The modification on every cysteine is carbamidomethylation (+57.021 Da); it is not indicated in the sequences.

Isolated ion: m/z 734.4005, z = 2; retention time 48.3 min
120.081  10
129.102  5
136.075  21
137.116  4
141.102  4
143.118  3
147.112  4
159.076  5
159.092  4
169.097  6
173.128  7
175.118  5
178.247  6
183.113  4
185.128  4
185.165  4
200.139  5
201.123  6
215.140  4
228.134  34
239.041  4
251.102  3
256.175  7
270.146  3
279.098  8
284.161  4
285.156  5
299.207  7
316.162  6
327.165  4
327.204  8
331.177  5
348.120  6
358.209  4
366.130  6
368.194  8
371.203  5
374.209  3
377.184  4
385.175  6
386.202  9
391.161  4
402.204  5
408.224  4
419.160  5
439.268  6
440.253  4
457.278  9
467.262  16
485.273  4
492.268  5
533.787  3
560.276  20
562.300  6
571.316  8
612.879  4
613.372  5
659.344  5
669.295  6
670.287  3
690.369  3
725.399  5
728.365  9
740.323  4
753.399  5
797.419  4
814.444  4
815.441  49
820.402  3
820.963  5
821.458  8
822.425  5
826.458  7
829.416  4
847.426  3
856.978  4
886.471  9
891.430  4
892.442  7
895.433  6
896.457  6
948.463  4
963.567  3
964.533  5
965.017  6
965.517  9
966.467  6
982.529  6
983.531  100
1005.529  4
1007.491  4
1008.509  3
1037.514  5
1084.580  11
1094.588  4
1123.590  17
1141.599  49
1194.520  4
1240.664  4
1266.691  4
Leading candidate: GGLVGTPAPFSIDTK[Label:13C(6)15N(2)]
Certainty: secure, 99%
Chemical formula: C60[13C]6H106N14[15N]2O21
Precursor mass error: +0.3 ppm
Neutral mass: 1466.786 Da
Stretches of unproven order: G1-L3, P9-F10, S11-I12, T14-K15
Ions assigned:
983.531,y9
815.441,y7
1141.599,y11
228.134,b3
560.276,internal-PFSID
1123.590,y11-H2O
467.262,b6-H2O
1084.580,y10
120.081,immonium F
457.278,a6
886.471,y8
965.517,y9-H2O
327.204,b4
571.316,y5
256.175,y2
299.207,a4
173.128,internal-SI-CO
562.300,y11-H2O++
169.097,internal-PA
201.123,internal-SI
725.399,precursor-H2O++
200.139,a3
492.268,y9++
371.203,y3
159.076,internal-GT
1240.664,y12
137.116,y1-H2O
408.224,y7++
327.165,internal-GTPA
141.102,internal-PA-CO
183.113,internal-SI-H2O
485.273,b6
533.787,y10-H2O++
270.146,internal-TPA

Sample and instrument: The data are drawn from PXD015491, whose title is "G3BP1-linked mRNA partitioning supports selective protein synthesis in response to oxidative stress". In terms of species, the sample is from Homo sapiens. Experimental condition: strain: PC-3; material: cells; extract: streptavidin pull-down of APEX-biotinylated proteins; silac mix: light empty-vector APEX control and heavy APEX-G3BP1. The sample was digested using trypsin. Peptides were fragmented with HCD and the spectra were recorded on Orbitrap Fusion Lumos.